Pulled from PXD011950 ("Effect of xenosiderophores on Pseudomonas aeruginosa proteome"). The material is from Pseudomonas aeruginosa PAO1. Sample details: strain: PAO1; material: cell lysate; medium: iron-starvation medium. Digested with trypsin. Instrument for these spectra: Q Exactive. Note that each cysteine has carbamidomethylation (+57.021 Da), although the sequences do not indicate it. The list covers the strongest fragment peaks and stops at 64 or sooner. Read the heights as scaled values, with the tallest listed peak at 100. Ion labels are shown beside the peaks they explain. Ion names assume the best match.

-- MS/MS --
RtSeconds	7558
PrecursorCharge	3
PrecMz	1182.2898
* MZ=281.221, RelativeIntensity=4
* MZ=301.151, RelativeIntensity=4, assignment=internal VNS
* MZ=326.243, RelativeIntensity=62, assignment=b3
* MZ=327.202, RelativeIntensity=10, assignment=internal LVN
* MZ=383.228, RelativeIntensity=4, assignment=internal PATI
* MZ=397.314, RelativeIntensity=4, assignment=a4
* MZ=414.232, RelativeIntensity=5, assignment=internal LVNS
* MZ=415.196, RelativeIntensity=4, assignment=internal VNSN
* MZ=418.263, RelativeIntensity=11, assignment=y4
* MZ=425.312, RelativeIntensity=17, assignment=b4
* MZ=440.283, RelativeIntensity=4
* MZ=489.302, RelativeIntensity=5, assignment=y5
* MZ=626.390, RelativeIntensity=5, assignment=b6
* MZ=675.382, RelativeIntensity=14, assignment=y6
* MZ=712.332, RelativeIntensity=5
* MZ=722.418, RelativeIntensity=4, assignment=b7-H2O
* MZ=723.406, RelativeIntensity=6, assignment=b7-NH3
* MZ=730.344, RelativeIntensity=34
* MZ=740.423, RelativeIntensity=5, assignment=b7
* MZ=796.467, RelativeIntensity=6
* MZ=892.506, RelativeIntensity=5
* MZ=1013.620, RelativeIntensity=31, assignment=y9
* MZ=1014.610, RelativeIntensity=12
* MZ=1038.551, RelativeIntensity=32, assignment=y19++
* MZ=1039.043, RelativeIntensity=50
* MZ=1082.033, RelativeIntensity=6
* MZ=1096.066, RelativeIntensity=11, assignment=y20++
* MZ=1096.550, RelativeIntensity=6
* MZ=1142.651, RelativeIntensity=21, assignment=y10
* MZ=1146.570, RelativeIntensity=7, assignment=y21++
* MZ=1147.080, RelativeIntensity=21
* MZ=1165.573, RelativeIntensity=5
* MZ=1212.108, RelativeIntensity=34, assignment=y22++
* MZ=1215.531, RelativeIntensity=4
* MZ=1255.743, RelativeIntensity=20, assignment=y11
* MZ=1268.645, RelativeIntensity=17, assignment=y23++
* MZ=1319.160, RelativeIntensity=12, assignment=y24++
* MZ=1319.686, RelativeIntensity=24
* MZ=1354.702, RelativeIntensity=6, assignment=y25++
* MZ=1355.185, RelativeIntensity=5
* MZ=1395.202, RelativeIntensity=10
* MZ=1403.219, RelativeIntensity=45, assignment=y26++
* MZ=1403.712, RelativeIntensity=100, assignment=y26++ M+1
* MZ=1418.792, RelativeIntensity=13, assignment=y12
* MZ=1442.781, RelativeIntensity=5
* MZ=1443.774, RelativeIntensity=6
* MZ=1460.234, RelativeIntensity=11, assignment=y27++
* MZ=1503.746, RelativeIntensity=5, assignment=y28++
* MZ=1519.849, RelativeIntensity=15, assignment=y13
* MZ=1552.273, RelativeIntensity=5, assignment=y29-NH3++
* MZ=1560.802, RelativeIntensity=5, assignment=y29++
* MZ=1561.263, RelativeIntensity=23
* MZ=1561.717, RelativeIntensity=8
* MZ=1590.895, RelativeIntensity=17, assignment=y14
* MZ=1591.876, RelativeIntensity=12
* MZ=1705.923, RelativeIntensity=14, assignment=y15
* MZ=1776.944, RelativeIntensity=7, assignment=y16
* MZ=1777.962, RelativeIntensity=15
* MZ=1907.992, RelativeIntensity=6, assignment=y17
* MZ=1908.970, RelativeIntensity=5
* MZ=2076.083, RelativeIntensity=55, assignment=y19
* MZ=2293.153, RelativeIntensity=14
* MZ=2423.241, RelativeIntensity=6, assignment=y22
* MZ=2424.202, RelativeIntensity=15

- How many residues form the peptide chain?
  It has 33 residues.

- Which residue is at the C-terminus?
  Lysine (K).

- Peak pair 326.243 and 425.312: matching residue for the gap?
  The distance between the peaks is 99.069, which fits the residue mass of valine (V), 99.068.

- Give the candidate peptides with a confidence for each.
  VILVNSNPATIMTDPAMADATYIEPIKWATVAK (confidence 99%)

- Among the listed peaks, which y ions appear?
  y4, y5, y6, y9, y10, y11, y12, y13, y14, y15, y16, y17, y19, y20, y21, y22, y23, y24, y25, y26, y27, y28 and y29.